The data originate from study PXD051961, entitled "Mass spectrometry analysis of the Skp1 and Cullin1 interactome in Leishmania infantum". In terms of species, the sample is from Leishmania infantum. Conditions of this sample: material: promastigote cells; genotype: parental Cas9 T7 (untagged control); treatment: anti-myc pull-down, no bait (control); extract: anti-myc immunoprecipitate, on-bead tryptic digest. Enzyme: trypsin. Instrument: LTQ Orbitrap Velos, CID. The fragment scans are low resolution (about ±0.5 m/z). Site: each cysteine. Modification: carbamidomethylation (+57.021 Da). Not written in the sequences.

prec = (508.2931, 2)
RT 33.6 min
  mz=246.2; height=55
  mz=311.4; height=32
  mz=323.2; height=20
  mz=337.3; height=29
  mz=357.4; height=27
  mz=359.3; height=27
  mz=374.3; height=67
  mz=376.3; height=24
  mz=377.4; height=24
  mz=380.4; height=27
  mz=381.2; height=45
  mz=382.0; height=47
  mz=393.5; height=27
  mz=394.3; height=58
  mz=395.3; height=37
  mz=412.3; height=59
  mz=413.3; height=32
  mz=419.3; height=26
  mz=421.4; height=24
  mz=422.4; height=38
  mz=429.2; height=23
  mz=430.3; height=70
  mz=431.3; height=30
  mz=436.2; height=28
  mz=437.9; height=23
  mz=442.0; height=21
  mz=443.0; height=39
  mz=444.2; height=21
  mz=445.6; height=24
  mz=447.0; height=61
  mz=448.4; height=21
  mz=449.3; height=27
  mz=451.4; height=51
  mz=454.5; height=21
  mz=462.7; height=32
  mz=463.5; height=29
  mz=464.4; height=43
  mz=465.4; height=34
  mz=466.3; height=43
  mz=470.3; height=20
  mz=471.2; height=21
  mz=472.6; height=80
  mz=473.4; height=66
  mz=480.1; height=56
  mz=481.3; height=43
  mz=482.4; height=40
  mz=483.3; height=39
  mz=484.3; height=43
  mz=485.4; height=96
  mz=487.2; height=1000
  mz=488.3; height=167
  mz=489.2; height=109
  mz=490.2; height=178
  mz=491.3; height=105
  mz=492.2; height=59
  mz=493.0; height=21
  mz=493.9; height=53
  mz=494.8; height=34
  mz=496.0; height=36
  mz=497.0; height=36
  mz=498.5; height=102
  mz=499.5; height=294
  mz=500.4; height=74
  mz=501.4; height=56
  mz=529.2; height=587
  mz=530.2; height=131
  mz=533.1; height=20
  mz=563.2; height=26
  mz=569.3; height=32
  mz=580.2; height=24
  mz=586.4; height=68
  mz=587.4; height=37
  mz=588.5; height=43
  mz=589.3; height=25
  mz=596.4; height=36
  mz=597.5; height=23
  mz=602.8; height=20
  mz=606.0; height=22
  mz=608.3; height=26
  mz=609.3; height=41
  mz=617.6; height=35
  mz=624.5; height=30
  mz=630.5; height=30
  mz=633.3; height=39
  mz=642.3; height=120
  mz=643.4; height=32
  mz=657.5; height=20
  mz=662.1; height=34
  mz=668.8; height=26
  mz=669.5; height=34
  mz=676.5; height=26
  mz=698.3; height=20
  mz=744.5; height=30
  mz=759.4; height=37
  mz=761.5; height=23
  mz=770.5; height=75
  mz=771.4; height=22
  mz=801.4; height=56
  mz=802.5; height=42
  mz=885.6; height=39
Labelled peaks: 246.2 y2; 374.3 y3; 487.2 y4; 586.4 y5; 657.5 y6; 744.5 y7; 359.3 b4; 430.3 b5; 529.2 b6; 642.3 b7; 770.5 b8; 412.3 b5-H2O; 499.5 p-H2O++; 488.3 y4 iso1; 530.2 b6 iso1; 643.4 b7 iso1; 771.4 b8 iso1
Call: TAVSAVLQNI (confident)
Calculated monoisotopic mass: 1014.5710 Da; Error: +0.7 ppm; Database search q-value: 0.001; Protein's organism: Leishmania infantum; Measured neutral mass: 1014.572 Da; Stretches of unproven order: T1-V3, N9-I10